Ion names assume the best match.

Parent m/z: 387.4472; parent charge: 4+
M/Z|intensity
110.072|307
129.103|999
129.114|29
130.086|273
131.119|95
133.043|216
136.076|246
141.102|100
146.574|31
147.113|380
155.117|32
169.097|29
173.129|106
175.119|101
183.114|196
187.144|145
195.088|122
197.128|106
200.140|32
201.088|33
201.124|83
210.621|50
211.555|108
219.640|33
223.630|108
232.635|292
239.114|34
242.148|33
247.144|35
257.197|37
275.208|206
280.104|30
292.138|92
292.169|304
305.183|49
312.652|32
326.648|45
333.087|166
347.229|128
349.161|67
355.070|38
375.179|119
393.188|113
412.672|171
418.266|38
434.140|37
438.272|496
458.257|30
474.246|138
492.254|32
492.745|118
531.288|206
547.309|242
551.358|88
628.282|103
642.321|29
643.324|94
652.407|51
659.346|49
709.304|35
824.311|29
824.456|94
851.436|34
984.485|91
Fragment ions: 147.113 (y1) | 275.208 (y2) | 438.272 (y3) | 219.640 (y3++) | 551.358 (y4) | 652.407 (y5) | 824.456 (y7) | 984.485 (y8) | 492.745 (y8++) | 169.097 (b2) | 129.103 (y1-H2O) | 130.086 (y1-NH3) | 257.197 (y2-H2O) | 141.102 (a2) | 333.087 (int. C(cam)GD) | 393.188 (int. PGHT) | 492.254 (int. PGHTV) | 110.072 (imm(H)) | 133.043 (imm(C(cam))) | 136.076 (imm(Y))
Assignment: APGHTVC(cam)GDTIYKK [0.99]
PTMs: carbamidomethylation on C7
Formula: C67H107N19O21S
Monoisotopic mass: 1545.7610 Da
Error: -0.8 ppm
Explained intensity: 51%
Backbone bonds with an ion: 8 of 13
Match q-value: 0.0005

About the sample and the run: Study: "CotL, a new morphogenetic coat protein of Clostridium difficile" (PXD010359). The specimen is from Clostridioides difficile 630. Sample conditions: strain: 630; material: spores; extract: total spore proteins, urea 8 M. The proteins were cleaved with trypsin. The measurements used Q Exactive HF as the mass spectrometer and HCD for fragmentation.